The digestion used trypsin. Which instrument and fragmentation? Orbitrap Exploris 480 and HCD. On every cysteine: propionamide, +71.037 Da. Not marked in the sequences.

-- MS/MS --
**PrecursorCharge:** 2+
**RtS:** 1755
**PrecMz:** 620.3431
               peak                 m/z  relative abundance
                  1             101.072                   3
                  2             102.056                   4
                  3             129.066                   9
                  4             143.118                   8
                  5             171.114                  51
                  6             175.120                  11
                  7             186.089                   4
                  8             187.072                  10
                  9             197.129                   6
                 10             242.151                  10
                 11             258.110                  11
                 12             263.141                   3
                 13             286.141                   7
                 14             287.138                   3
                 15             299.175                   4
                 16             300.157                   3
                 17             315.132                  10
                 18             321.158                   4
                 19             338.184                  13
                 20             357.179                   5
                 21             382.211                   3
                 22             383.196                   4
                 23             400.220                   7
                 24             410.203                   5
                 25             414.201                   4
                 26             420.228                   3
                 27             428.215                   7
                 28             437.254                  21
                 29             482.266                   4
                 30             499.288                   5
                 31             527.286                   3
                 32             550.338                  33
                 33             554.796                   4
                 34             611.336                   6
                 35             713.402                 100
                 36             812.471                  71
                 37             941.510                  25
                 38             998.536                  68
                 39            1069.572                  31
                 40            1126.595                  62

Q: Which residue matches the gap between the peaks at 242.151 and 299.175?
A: Gap: 57.024 | Match: glycine (G) | Residue mass: 57.021

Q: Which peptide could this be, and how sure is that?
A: LGAGEVYIVYR (0.99)

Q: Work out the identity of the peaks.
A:
175.120 → y1
338.184 → y2
437.254 → y3
550.338 → y4
713.402 → y5
812.471 → y6
941.510 → y7
998.536 → y8
1069.572 → y9
1126.595 → y10
171.114 → b2
242.151 → b3
299.175 → b4
428.215 → b5
527.286 → b6
321.158 → y2-NH3
420.228 → y3-NH3
554.796 → y10-H2O(2+)
410.203 → b5-H2O
143.118 → a2
400.220 → a5
499.288 → a6
611.336 → parent-H2O(2+)
101.072 → int. GA-CO
129.066 → int. GA
186.089 → int. GAG
187.072 → int. GE
258.110 → int. AGE
263.141 → int. VY
286.141 → int. GEV
315.132 → int. GAGE
357.179 → int. AGEV
102.056 → E immonium

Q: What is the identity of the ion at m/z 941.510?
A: mz=941.510; ion=y7; description=the last 7 residues (EVYIVYR), charge 1+

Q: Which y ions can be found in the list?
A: y1, y2, y3, y4, y5, y6, y7, y8, y9 and y10.

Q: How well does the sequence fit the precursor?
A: By calculation the m/z is 620.3402, which means an error of +4.6 ppm.

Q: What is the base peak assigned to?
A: m/z 713.402: y5, the last 5 residues (YIVYR), charge 1+.